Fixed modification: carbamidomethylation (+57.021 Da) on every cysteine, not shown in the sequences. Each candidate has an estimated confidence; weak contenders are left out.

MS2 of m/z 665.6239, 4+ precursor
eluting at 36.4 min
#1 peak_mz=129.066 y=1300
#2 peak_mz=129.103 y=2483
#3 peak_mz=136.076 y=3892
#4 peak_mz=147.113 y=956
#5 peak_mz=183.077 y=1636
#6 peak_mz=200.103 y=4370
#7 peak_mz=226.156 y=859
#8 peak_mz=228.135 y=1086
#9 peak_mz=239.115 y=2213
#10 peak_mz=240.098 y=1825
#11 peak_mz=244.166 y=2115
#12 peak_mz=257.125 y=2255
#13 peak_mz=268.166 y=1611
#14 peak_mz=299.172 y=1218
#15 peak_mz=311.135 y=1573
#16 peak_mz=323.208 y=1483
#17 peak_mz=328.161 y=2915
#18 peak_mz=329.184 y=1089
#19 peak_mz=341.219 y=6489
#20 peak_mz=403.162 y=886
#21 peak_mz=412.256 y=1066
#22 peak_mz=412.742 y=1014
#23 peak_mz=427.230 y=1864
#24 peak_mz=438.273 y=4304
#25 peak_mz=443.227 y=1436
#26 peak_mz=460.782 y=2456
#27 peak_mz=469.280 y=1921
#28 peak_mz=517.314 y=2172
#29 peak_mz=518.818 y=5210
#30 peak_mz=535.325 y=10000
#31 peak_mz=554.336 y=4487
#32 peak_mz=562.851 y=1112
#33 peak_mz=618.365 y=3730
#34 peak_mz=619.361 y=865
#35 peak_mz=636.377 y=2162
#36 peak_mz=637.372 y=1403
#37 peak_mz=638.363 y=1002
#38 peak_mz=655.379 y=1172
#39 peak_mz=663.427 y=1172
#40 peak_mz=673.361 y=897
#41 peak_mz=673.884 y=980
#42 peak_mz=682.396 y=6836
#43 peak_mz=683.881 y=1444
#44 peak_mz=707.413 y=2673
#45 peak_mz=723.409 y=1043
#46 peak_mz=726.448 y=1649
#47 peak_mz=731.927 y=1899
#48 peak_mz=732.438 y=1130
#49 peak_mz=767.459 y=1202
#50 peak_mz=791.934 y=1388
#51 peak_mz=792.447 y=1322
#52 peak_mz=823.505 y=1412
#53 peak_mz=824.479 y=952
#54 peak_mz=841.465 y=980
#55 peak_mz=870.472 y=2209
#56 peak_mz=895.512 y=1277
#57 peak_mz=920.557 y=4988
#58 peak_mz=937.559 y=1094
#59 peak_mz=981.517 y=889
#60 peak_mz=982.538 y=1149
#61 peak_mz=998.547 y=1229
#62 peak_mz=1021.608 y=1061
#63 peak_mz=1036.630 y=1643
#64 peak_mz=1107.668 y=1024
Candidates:
1. KPRINSQLVAQQVAQQYATPPPPK (prob. 99%)
Precursor mass error: +2.2 ppm
Taxon: Homo sapiens
Matched peaks:
129.103 → y(1)-H2O
136.076 → Y immonium
147.113 → y(1)
200.103 → int(AQ)
226.156 → b(2)
228.135 → int(IN)
244.166 → y(2)
257.125 → int(QQ)
268.166 → y(5)^2
299.172 → int(VAQ)
323.208 → y(3)-H2O
328.161 → int(AQQ)
329.184 → int(SQL)
341.219 → y(3)
412.256 → int(QLVA)
412.742 → b(7)^2
427.230 → y(8)-NH3^2
438.273 → y(4)
443.227 → int(INSQ)
469.280 → b(8)^2
518.818 → b(9)^2
535.325 → y(5)
554.336 → b(10)^2
618.365 → b(11)^2
636.377 → y(6)
673.884 → b(12)-NH3^2
682.396 → b(12)^2
707.413 → y(7)
723.409 → b(13)-NH3^2
731.927 → b(13)^2
767.459 → b(14)^2
824.479 → b(7)
870.472 → y(8)
895.512 → b(16)^2
937.559 → b(8)
981.517 → y(9)-NH3
982.538 → y(18)^2
1036.630 → b(9)
1107.668 → b(10)

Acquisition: Sample from Homo sapiens. Cleaved with trypsin. Fragmentation | HCD.